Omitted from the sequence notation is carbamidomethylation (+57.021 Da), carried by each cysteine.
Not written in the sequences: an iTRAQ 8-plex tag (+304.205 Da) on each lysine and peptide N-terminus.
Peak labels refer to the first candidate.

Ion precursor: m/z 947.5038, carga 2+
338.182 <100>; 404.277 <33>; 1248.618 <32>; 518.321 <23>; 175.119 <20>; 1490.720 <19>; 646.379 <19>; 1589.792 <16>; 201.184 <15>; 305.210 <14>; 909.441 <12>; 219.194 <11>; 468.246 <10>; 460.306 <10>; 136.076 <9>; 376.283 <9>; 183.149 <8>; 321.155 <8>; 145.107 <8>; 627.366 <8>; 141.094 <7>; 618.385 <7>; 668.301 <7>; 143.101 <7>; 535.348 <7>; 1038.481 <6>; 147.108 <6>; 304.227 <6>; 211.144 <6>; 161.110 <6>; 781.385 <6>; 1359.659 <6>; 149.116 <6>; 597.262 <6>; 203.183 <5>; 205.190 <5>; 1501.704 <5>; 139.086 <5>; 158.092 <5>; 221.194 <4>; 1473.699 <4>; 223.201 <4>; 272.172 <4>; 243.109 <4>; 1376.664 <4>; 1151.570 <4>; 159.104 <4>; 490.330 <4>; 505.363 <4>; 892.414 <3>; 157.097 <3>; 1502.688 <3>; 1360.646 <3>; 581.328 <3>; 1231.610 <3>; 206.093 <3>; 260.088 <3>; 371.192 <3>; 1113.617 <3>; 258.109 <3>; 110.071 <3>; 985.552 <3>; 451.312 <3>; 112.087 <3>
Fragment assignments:
112.087: imm(R-NH3)
136.076: imm(Y)
158.092: y1-NH3
175.119: y1
183.149: internal PI-CO
211.144: internal PI
243.109: internal NQ
258.109: internal EQ
260.088: internal SGD
305.210: intact tag
321.155: y2-NH3
338.182: y2
371.192: internal IEQ
376.283: a1
404.277: b1
468.246: internal QPIE
490.330: a2
518.321: b2
581.328: internal PIEQL
597.262: y5
618.385: a3
646.379: b3
668.301: y6
781.385: y7
892.414: y8-NH3
909.441: y8
985.552: b6
1038.481: y9
1113.617: b7
1151.570: y10
1231.610: y11-NH3
1248.618: y11
1359.659: y12-NH3
1376.664: y12
1473.699: y13-NH3
1490.720: y13
Putative peptide: VNQPIEQLASGDYR
Conf.: confident, 99%
Modifications: only the fixed ones
Backbone bonds with an ion: 11 of 13
Protein match: Carbonic anhydrase (PTTT1_LOCUS47138, A0A8J9SF66)
Location: 141-154
Order not shown by the fragments: S10-D12

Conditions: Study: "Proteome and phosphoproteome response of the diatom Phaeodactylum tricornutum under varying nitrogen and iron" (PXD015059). The sample material stems from Phaeodactylum tricornutum. Sample details: material: cells. Digestion protease: trypsin. Analysis was carried out on LTQ Orbitrap Velos.